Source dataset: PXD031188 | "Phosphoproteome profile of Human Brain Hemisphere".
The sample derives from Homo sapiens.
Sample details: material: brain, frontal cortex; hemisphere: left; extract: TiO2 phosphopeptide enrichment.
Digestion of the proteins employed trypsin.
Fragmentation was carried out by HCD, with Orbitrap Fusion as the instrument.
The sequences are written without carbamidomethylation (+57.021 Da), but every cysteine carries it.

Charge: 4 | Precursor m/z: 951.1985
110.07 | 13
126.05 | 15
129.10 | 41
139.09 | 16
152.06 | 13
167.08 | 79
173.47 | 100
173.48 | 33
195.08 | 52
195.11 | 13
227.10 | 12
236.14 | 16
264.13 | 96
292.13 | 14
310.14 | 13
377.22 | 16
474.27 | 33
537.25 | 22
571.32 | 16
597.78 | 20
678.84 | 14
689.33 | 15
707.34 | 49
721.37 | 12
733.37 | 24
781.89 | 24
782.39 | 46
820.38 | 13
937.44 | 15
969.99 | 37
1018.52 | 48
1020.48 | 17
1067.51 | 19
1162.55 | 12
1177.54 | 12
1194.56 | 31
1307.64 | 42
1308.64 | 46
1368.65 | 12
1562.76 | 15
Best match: VKEVHDELEDLPS[Phospho]PPPPLS[Phospho]PPPTTSPHKQTEDK
ID confidence: low, 60%
Alternative assignments: anything else [low, 40%]
Marked peaks: 1018.52 is y19-H3PO4++; 1308.64 is b11 isotope; 1307.64 is b11; 129.10 is y1-H2O; 969.99 is y18-H3PO4++; 1194.56 is b10; 733.37 is y13++; 781.89 is y14++; 597.78 is b10++; 1067.51 is y19++; 1562.76 is y14; 110.07 is imm(H); 820.38 is b7-NH3; 1368.65 is y12; 1177.54 is b10-NH3